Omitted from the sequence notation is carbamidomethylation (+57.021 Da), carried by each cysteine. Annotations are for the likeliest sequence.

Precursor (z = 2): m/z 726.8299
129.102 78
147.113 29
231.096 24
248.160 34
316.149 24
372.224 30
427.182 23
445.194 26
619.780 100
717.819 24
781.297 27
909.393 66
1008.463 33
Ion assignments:
* 619.780 = y10 2+
* 129.102 = y1-H2O
* 909.393 = y7
* 248.160 = y2
* 1008.463 = y8
* 147.113 = y1
* 781.297 = y6
* 445.194 = b4
* 231.096 = int(TE)
* 316.149 = b3
* 717.819 = parent-H2O 2+
* 427.182 = b4-H2O
Best match: VDTEVKDECETK
Probability correct: 99%
PTMs: only the fixed ones; Molecular formula: C58H97N15O26S; Bonds covered: 7 of 11; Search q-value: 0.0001; From protein: Serine/threonine-protein phosphatase 4 regulatory subunit 2 (A0A7M7GIS0); Position in protein: 444-455; Precursor neutral mass: 1451.645 Da; Order taken from the database: V1-D2, D7-E10

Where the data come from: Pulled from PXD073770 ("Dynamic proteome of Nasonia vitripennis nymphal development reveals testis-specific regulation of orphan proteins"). Sample source (organism): Nasonia vitripennis. Digestion: trypsin. The peptides were measured on Q Exactive HF.